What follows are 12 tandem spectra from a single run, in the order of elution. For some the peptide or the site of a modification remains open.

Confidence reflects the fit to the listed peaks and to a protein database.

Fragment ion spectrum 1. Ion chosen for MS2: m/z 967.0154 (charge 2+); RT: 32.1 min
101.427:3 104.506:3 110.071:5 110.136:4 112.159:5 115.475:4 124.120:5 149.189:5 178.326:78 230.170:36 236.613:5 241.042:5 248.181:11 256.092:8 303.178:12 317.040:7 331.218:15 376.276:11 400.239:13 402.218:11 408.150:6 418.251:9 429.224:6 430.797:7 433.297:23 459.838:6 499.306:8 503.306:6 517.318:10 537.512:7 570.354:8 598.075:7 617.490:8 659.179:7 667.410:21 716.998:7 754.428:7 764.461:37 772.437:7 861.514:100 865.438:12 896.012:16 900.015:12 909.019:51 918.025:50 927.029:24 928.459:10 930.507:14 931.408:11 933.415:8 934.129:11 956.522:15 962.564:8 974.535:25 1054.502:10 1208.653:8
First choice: (+229.16)-TSVS(+79.97)SVTTPPPHGK(+229.16)
Est. probability: 65%
Alternatives: (+229.16)-TSVSS(+79.97)VTTPPPHGK(+229.16) (25%)
The doubt is over which residue is modified.
Interpreted peaks for the leading candidate: imm(H) 110.071, whole tag 230.170, b1 331.218, y1 376.276, b2-H2O 400.239, b2 418.251, int(PPPH) 429.224, y2 433.297, b3-H2O 499.306, b3 517.318, y3 570.354, y4 667.410, y5 764.461, b6-H3PO4 772.437, y6 861.514, prec-H3PO4^2 918.025, y7 962.564, b8-H3PO4 974.535, b8-H2O 1054.502

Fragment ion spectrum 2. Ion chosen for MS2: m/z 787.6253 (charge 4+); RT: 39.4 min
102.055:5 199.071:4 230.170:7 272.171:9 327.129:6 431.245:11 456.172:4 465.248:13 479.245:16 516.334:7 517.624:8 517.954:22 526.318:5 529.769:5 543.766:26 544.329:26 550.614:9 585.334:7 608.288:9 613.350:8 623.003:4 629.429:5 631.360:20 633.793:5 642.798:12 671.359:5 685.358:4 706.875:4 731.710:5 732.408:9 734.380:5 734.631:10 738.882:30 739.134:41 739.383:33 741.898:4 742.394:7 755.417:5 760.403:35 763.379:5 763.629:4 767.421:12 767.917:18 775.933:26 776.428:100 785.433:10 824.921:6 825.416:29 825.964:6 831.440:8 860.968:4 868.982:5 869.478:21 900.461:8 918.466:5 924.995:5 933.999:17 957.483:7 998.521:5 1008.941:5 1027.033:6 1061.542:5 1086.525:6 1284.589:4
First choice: (+229.16)-GGSISEAS(+79.97)GEESVPLGDRGS(+79.97)QEK(+229.16)PR
Est. probability: 98%
Alternatives: -
Formula: C118[13C]8H211N35[15N]2O52P2
Explained intensity: 28%
Protein: Junctional sarcoplasmic reticulum protein 1 (Jsrp1, Q3MI48)
Interpreted peaks: imm(E) 102.055, whole tag 230.170, y2 272.171, b3 431.245, a4 516.334, b4-H2O 526.318, b4 544.329, b5-H2O 613.350, y3 629.429, b5 631.360, a6 732.408, b6-H2O 742.394, b6 760.403, y12-H3PO4^2 775.933, y12^2 824.921, b7 831.440, y14-H3PO4^2 868.982, b8-H3PO4 900.461, b9-H3PO4 957.483, b10-H3PO4 1086.525

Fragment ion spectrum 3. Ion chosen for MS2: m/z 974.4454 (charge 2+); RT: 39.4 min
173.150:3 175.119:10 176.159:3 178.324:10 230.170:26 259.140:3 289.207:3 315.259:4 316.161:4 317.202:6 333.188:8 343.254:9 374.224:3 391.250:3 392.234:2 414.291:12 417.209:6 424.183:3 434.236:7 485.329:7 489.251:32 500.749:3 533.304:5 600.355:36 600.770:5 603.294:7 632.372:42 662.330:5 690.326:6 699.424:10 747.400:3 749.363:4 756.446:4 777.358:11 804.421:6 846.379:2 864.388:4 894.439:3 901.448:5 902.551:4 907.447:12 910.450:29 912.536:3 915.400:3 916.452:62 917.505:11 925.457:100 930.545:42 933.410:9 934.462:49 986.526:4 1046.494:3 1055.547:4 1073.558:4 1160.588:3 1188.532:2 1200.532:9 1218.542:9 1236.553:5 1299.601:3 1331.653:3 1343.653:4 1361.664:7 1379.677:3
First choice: (+229.16)-SGDNSSSS(+79.97)LGDVVTGTR
Est. probability: 98%
Alternatives: -
Formula: C71[13C]4H128N22[15N]O35P
Explained intensity: 50%
Protein: Voltage-dependent L-type calcium channel subunit beta-1 (Cacnb1, Q8R3Z5)
Interpreted peaks: y1 175.119, whole tag 230.170, y2-NH3 259.140, a1 289.207, y3-NH3 316.161, b1 317.202, y3 333.188, b2 374.224, y4-NH3 417.209, y4 434.236, b3 489.251, y5 533.304, b4 603.294, y6 632.372, a5 662.330, b5 690.326, y7 747.400, a6 749.363, b6 777.358, y8 804.421, b7-H2O 846.379, b7 864.388, y9 917.505, prec-H3PO4^2 925.457, b8-H3PO4 933.410, y10-H3PO4 986.526, b9-H3PO4 1046.494, y11-H3PO4 1073.558, y12-H3PO4 1160.588, b11-H3PO4 1218.542, y14-H3PO4 1361.664

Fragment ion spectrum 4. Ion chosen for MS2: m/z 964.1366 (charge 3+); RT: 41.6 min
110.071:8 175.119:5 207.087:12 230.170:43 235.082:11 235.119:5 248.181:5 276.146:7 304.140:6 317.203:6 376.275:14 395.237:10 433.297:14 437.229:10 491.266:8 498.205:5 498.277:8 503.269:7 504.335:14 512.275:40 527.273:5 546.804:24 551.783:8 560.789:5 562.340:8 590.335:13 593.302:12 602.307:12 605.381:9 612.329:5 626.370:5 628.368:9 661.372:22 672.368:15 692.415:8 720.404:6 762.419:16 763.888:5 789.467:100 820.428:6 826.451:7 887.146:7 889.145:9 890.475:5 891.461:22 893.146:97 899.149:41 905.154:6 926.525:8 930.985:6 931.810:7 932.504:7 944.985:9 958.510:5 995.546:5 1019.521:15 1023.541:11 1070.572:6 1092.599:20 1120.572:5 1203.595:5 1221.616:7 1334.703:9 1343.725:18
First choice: (+229.16)-SSSVATQQTTLS(+79.97)SIPS(+79.97)HPSTAGK(+229.16)
Est. probability: 30%
Alternatives: (+229.16)-SSSVATQQTTLSS(+79.97)IPS(+79.97)HPSTAGK(+229.16) (30%); (+229.16)-SSSVATQQT(+79.97)TLSSIPS(+79.97)HPSTAGK(+229.16) (20%); (+229.16)-SSSVATQQTT(+79.97)LSSIPS(+79.97)HPSTAGK(+229.16) (15%)
The doubt is over which residue is modified.
Interpreted peaks for the leading candidate: imm(H) 110.071, whole tag 230.170, b1 317.203, y1 376.275, y6^2 395.237, y2 433.297, b3 491.266, y8-H3PO4^2 498.277, y3 504.335, y9-H3PO4^2 546.804, a4 562.340, b4 590.335, y4 605.381, b5 661.372, y5 692.415, b6 762.419, y6 789.467, b7 890.475, y7 926.525, y8-H3PO4 995.546, y9-H3PO4 1092.599, b10-NH3 1203.595

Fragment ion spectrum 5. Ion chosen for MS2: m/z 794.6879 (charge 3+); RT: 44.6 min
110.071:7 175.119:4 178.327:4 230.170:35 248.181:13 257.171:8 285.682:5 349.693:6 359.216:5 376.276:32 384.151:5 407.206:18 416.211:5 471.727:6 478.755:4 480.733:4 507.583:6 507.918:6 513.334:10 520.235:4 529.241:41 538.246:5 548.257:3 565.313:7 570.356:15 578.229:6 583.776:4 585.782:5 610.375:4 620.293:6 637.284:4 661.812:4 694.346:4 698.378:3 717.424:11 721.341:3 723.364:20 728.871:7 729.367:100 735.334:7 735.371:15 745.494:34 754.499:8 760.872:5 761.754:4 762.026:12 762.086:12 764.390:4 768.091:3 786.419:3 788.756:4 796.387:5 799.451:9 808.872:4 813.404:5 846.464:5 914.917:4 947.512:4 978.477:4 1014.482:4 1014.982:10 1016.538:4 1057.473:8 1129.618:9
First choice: (+229.16)-AS(+79.97)RGDDEDIS(+79.97)TEFGHK(+229.16)
Est. probability: 95%
Alternatives: -
Formula: C88[13C]8H152N24[15N]2O40P2
Explained intensity: 43%
Protein: Histidine-rich calcium-binding protein (Hrc, Q9WVE4)
Interpreted peaks: imm(H) 110.071, whole tag 230.170, y2^2 257.171, y3^2 285.682, b5-H3PO4^2 349.693, y4^2 359.216, y1 376.276, b6-H3PO4^2 407.206, b7-H3PO4^2 471.727, y2 513.334, b8-H3PO4^2 529.241, y8-H3PO4^2 565.313, y3 570.356, b8^2 578.229, b9-H3PO4^2 585.782, b5-H3PO4 698.378, y4 717.424, prec-H3PO4^3 762.026, b6-H3PO4 813.404, y5 846.464, y6 947.512, y7-H3PO4 1016.538, b8-H3PO4 1057.473, y8-H3PO4 1129.618

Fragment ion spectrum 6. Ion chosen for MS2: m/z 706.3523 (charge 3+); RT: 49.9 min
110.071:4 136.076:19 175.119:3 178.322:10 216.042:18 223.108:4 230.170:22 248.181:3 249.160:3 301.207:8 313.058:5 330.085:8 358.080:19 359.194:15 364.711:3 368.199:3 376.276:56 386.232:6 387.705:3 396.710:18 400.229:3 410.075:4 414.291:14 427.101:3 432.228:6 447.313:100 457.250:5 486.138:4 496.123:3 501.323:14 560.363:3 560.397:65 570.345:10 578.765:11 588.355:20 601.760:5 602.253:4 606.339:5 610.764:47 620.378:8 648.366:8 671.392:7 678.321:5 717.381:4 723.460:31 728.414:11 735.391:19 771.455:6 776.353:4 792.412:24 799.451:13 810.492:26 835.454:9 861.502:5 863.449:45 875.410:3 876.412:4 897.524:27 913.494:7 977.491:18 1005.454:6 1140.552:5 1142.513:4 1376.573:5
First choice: (+229.16)-ALSSM(+15.99)GANY(+79.97)SSYLAK(+229.16)
Est. probability: 99%
Alternatives: -
Formula: C84[13C]8H148N19[15N]2O31PS
Explained intensity: 73%
Protein: Troponin T, fast skeletal muscle (Tnnt3, Q9QZ47)
Interpreted peaks: imm(Y) 136.076, imm(Y(ph)) 216.042, whole tag 230.170, b1 301.207, int(NY(+79.97)-CO) 330.085, int(NY(+79.97)) 358.080, y1 376.276, b2 414.291, y2 447.313, int(GANY(+79.97)) 486.138, b3 501.323, a4 560.363, y3 560.397, b4-H2O 570.345, b4 588.355, b5-CH4SO 671.392, b5-H2O 717.381, y4 723.460, b6-CH4SO 728.414, b5 735.391, b6 792.412, b7-CH4SO 799.451, y5 810.492, a7 835.454, b7 863.449, y6 897.524, b8-CH4SO 913.494, b8 977.491, y7 1140.552, b11-H2O 1376.573

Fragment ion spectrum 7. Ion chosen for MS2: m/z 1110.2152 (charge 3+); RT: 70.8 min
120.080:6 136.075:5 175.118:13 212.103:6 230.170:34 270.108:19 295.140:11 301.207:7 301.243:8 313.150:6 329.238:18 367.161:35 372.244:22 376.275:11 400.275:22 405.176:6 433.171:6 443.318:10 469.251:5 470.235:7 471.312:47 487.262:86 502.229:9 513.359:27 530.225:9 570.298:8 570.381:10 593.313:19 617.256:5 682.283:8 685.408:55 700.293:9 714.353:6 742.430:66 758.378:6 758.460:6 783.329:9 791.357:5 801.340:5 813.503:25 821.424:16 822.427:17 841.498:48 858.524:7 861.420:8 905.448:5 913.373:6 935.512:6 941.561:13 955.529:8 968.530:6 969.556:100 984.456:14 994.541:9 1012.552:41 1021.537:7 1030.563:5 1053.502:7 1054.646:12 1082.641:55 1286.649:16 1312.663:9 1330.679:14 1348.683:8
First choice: (+229.16)-VALGDGVQLPPGDYSTTPGGTLFSTT(+79.97)PGGTR
Est. probability: 90%
Alternatives: (+229.16)-VALGDGVQLPPGDYSTTPGGTLFS(+79.97)TTPGGTR (5%)
The doubt is over which residue is modified.
Formula: C140[13C]4H228N36[15N]O51P
Explained intensity: 66%
Protein: Eukaryotic translation initiation factor 4E-binding protein 1 (Eif4ebp1, Q60876)
Interpreted peaks for the leading candidate: imm(F) 120.080, imm(Y) 136.075, y1 175.118, int(PGG) 212.103, whole tag 230.170, int(PGD) 270.108, a1 301.243, int(TPGG) 313.150, b1 329.238, int(PPGD) 367.161, b2 400.275, int(PGDY) 433.171, y5-H2O 469.251, y5-NH3 470.235, y5 487.262, b3 513.359, int(PPGDY) 530.225, y6-H3PO4 570.298, b4 570.381, int(PPGDYS) 617.256, b5 685.408, b6 742.430, y8-H3PO4 758.378, a7 813.503, b7 841.498, y9-H3PO4 905.448, a8 941.561, b8 969.556, a9 1054.646, b9 1082.641, y14-H3PO4 1330.679

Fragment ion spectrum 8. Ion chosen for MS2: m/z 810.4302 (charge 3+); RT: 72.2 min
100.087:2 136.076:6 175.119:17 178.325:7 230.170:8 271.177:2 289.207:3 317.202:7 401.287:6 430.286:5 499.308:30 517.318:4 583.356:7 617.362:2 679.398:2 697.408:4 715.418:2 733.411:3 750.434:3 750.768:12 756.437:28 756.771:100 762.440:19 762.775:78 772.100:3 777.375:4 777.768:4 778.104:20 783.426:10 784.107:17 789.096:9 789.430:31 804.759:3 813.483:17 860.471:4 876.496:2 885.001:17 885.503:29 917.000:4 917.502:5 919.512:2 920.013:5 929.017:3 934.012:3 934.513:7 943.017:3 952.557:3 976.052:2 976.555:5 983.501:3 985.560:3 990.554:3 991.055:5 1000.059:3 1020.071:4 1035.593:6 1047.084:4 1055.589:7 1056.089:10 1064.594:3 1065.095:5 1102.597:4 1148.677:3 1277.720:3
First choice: (+229.16)-SLS(+79.97)PTYIELM(+15.99)RPVSELIR
Est. probability: 85%
Alternatives: (+229.16)-SLSPT(+79.97)YIELM(+15.99)RPVSELIR (15%)
The doubt is over which residue is modified.
Formula: C102[13C]4H179N25[15N]O34PS
Explained intensity: 30%
Protein: Titin (Ttn, A2ASS6)
Interpreted peaks for the leading candidate: imm(Y) 136.076, y1 175.119, whole tag 230.170, y2-NH3 271.177, a1 289.207, b1 317.202, y3 401.287, b2 430.286, b3-H3PO4 499.308, y5 617.362, b5-H3PO4 697.408, b5-H2O 777.375, prec-H3PO4^3 777.768, prec-CH4SO^3 789.096, prec-NH3^3 804.759, y7 813.483, b6-H3PO4 860.471, y15-CH4SO^2 885.001, y15-CH4SO^2 iso1 885.503, y15^2 917.000, y15^2 iso1 917.502, y8-NH3 952.557, b8-H3PO4 1102.597

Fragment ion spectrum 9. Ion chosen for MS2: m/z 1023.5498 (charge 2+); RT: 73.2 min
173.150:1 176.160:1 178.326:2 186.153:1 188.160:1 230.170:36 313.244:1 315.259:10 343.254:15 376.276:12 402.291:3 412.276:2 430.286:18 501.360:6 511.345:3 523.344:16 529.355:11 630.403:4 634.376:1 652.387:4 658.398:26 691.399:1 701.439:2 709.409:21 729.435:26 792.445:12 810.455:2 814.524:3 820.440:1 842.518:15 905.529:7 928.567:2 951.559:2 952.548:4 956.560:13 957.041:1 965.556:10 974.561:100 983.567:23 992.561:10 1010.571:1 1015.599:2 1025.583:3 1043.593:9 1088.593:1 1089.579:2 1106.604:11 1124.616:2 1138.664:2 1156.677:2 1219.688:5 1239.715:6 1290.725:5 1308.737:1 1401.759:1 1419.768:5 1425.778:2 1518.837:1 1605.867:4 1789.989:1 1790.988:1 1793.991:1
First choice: (+229.16)-LSVEALNSLT(+79.97)GEFK(+229.16)
Est. probability: 99%
Alternatives: -
Formula: C83[13C]8H151N18[15N]2O30P
Explained intensity: 87%
Protein: Creatine kinase M-type (Ckm, P07310)
Interpreted peaks: whole tag 230.170, a1 315.259, b1 343.254, y1 376.276, a2 402.291, b2-H2O 412.276, b2 430.286, a3 501.360, b3-H2O 511.345, y2 523.344, b3 529.355, a4 630.403, y3-H2O 634.376, y3 652.387, b4 658.398, y4-H2O 691.399, a5 701.439, y4 709.409, b5 729.435, y5-H3PO4 792.445, a6 814.524, b6 842.518, y6-H3PO4 905.529, a7 928.567, b7 956.560, prec-H3PO4^2 974.561, y7-H3PO4 992.561, a8 1015.599, b8-H2O 1025.583, b8 1043.593, y8-H3PO4 1106.604, b9-H2O 1138.664, b9 1156.677, y9-H3PO4 1219.688, b10-H3PO4 1239.715, y10-H3PO4 1290.725, y11-H3PO4 1419.768, b12-H3PO4 1425.778, y12-H3PO4 1518.837, y13-H3PO4 1605.867

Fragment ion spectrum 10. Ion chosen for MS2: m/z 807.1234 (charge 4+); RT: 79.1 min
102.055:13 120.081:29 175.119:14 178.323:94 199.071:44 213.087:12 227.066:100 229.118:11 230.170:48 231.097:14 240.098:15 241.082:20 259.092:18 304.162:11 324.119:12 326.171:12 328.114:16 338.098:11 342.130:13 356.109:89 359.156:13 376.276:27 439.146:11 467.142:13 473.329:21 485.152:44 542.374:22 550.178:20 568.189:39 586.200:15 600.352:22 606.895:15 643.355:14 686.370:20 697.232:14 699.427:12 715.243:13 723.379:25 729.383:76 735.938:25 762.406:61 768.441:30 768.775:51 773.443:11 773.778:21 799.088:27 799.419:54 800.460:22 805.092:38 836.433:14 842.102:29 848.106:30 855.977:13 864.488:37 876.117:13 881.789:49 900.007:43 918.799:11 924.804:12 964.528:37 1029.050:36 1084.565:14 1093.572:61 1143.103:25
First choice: (+42.01)-S(+79.97)DEETEQVEEEAQEEEEK(+229.16)PRPK(+229.16)
Est. probability: 99%
Alternatives: -
Formula: C125[13C]8H212N31[15N]2O57P
Explained intensity: 62%
Protein: Isoform B4e17 of Troponin T, fast skeletal muscle (Tnnt3, Q9QZ47-12)
Interpreted peaks: imm(E) 102.055, int(ET-H2O) 213.087, b2-H3PO4 227.066, int(VE) 229.118, whole tag 230.170, int(ET) 231.097, int(EE-H2O) 241.082, int(EE) 259.092, b3-H3PO4 356.109, int(TEQ) 359.156, y1 376.276, y2 473.329, b4-H3PO4 485.152, y5^2 542.374, b5-H3PO4 586.200, y6^2 606.895, y12^3 643.355, y13^3 686.370, b6-H3PO4 715.243, y14^3 729.383, y8^2 735.938, y15^3 762.406, y9^2 800.460, y16^3 805.092, y17^3 848.106, y10-NH3^2 855.977, y10^2 864.488, y18^3 881.789, y11^2 900.007, y19^3 924.804, y12^2 964.528, y13^2 1029.050, y14-H2O^2 1084.565, y14^2 1093.572, y15^2 1143.103

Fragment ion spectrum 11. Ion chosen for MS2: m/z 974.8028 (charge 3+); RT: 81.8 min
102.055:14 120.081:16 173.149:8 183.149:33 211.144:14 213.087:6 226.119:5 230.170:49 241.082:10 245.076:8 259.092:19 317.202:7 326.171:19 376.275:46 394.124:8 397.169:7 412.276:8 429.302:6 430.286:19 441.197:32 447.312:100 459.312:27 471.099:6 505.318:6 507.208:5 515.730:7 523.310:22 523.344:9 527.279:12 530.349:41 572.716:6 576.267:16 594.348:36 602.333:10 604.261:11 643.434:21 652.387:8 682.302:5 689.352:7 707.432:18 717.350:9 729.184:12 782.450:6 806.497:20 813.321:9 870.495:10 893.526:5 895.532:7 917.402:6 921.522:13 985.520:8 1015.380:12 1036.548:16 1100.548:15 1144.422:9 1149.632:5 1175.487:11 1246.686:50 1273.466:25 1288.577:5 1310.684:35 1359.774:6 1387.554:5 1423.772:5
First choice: (+229.16)-SLGDMS(+79.97)DEELLLPIDDYLAM(+15.99)K(+229.16)
Est. probability: 90%
Alternatives: -
Formula: C119[13C]8H207N24[15N]2O45PS2
Explained intensity: 57%
Protein: Titin (Ttn, A2ASS6)
Interpreted peaks: imm(E) 102.055, whole tag 230.170, b1 317.202, int(PID) 326.171, y1 376.275, int(DDY) 394.124, b2-H2O 412.276, b2 430.286, int(PIDD) 441.197, a3 459.312, int(IDDY) 507.208, y2 523.310, y3-CH4SO 530.349, y3 594.348, b4 602.333, int(PIDDY) 604.261, y4-CH4SO 643.434, y4 707.432, y5-CH4SO 806.497, y5 870.495, y6-CH4SO 921.522, y6 985.520, y7-CH4SO 1036.548, y7 1100.548, y8-CH4SO 1149.632, y9-CH4SO 1246.686, y9 1310.684, y10-CH4SO 1359.774, y10 1423.772

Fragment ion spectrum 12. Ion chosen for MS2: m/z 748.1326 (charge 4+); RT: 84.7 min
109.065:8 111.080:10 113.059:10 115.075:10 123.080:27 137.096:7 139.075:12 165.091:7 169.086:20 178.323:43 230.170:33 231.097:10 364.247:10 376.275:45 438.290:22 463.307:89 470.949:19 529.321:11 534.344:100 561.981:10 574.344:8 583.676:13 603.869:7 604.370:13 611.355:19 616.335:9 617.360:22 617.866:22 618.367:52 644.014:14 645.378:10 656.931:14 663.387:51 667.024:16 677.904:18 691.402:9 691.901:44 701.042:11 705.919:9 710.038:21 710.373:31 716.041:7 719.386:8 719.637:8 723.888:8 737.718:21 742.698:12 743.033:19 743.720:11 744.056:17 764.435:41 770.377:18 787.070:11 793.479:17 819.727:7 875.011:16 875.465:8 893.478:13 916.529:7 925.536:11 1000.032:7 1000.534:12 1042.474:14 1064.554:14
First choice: (+229.16)-K(+229.16)AS(+79.97)LK(+229.16)DSGEYTC(+45.99)ETEASK(+229.16)
Est. probability: 99%
Alternatives: -
Formula: C113[13C]16H214N25[15N]4O44PS2
Explained intensity: 49%
Protein: Obscurin (Obscn, A2AAJ9)
Interpreted peaks: whole tag 230.170, int(ET) 231.097, b3-H3PO4^2 364.247, y1 376.275, y2 463.307, b6^3 470.949, y3 534.344, b9^3 561.981, b10^3 616.335, y4-H2O 645.378, b6-H3PO4^2 656.931, y4 663.387, b6^2 705.919, b13^3 742.698, b13^3 iso1 743.033, y5 764.435, b9-H3PO4^2 793.479, b10-H3PO4^2 875.011, y6-H2O 875.465, y6 893.478, b11-H3PO4^2 925.536, b12-H3PO4^2 1000.032, b12-H3PO4^2 iso1 1000.534, y7 1042.474, b13-H3PO4^2 1064.554

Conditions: The sample analysed here came from Mus musculus. Experimental condition: strain: C57BL/6J; material: quadriceps muscle; extract: TiO2 phosphopeptide enrichment (acetyl-lysine flow-through); sex: male; mixed groups: young, aged, aged + Corylin, pooled reference. The protease here was trypsin. The instrument was Orbitrap Fusion Lumos.